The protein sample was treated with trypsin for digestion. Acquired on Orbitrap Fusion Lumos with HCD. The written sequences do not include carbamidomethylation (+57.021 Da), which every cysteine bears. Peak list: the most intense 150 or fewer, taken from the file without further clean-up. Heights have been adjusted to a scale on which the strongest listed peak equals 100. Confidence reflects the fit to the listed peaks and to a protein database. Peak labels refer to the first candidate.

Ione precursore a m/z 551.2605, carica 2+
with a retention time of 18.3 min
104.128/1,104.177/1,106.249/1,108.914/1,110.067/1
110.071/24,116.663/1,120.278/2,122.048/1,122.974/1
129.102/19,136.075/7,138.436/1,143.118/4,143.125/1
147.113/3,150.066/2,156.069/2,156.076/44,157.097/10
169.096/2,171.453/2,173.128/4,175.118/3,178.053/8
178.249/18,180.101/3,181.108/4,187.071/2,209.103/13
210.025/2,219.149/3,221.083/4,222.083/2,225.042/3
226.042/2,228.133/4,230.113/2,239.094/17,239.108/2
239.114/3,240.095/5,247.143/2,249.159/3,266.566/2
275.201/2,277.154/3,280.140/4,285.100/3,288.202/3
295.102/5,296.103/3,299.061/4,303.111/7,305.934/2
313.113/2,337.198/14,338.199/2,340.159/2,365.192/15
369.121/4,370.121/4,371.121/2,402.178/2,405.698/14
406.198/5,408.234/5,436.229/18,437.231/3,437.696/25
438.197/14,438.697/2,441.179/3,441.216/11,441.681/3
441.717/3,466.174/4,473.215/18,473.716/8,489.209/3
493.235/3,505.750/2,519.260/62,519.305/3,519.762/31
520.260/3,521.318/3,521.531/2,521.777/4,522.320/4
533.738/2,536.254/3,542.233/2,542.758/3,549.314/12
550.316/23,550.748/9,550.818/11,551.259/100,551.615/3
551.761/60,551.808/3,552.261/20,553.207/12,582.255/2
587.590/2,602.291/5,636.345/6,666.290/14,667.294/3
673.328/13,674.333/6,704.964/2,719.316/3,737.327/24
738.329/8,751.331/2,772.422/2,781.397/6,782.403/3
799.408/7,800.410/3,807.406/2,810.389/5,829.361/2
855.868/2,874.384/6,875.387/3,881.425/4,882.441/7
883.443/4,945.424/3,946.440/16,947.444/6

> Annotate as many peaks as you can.
156.076 y1 +H, 303.111 y2 +M[+15.9949], 466.174 y3 +Y, 553.207 y4 +S, 666.290 y5 +L, 737.327 y6 +A, 874.384 y7 +H, 437.696 y7^2+, 945.424 y8 +A, 473.215 y8^2+, 157.097 b2 +GV, 228.133 b3 +A, 365.192 b4 +H, 436.229 b5 +A, 549.314 b6 +L, 636.345 b7 +S, 799.408 b8 +Y, 946.440 b9 +M[+15.9949], 239.114 y2-CH4SO, 285.100 y2-H2O, 402.178 y3-CH4SO, 489.209 y4-CH4SO, 602.291 y5-CH4SO, 673.328 y6-CH4SO, 719.316 y6-H2O, 810.389 y7-CH4SO, 405.698 y7-CH4SO^2+, 881.425 y8-CH4SO, 441.216 y8-CH4SO^2+, 781.397 b8-H2O, 882.441 b9-CH4SO, 129.102 a2, 337.198 a4, 408.234 a5, 521.318 a6, 519.260 precursor-CH4SO^2+, 551.259 precursor^2+, 181.108 internal AH-CO, 209.103 internal AH, 280.140 internal AHA, 110.071 imm H, 136.075 imm Y, 338.199 a4 iso1, 406.198 y7-CH4SO^2+ iso1, 437.231 b5 iso1, 438.197 y7^2+ iso1, 438.697 y7^2+ iso2, 441.717 y8-CH4SO^2+ iso1, 473.716 y8^2+ iso1, 519.762 precursor-CH4SO^2+ iso1, 520.260 precursor-CH4SO^2+ iso2, 551.761 precursor^2+ iso1, 552.261 precursor^2+ iso2, 667.294 y5 iso1, 674.333 y6-CH4SO iso1, 738.329 y6 iso1, 782.403 b8-H2O iso1, 800.410 b8 iso1, 875.387 y7 iso1, 883.443 b9-CH4SO iso1, 947.444 b9 iso1

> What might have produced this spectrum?
#1 GVAHALSYM[+15.9949]H (confidence 0.99)

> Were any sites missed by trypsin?
Zero missed sites.

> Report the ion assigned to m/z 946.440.
mz=946.440; ion=b9; description=the first 9 residues (GVAHALSYM), charge 1+